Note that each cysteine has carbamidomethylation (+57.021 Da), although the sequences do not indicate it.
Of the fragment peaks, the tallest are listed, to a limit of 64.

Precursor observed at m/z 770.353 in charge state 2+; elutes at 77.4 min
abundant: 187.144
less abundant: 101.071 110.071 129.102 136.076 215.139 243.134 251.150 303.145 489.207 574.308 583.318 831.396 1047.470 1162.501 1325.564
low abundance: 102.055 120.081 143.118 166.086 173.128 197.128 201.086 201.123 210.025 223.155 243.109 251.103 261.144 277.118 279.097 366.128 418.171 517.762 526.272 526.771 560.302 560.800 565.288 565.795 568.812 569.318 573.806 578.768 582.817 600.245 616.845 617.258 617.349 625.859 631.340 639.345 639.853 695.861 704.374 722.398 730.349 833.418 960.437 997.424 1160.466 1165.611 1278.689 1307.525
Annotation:
y1: 166.086
y2: 303.145
y3: 418.171
y4: 489.207
y5: 617.258
y6: 730.349
y7: 831.396
y8: 960.437
y9: 1047.470
y10: 1162.501
y11: 1325.564
b2: 215.139
y5-NH3: 600.245
b2-H2O: 197.128
a2: 187.144
int(YD-CO): 251.103
int(YD): 279.097
int(YDS): 366.128
immonium Q: 101.071
immonium E: 102.055
immonium H: 110.071
immonium F: 120.081
immonium Y: 136.076
Matches:
- TIYDSETLQADHF: confident, 99%
Modified residues: none | Calculated monoisotopic mass: 1538.6889 Da | Share of listed intensity explained: 63% | Backbone bonds with an ion: 11 of 12 | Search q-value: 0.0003 | Measured neutral mass: 1538.691 Da | Order not shown by the fragments: T1-I2

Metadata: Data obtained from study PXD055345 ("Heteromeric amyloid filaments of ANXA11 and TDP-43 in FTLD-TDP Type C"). Organism: Homo sapiens. Sample conditions: material: prefrontal cortex, sarkosyl-insoluble filament extract; clinical group: FTLD-TDP type C; extract: sarkosyl-insoluble, chymotrypsin digest; fraction: 1. The digestion used chymotrypsin. These are HCD spectra acquired on Q Exactive Plus.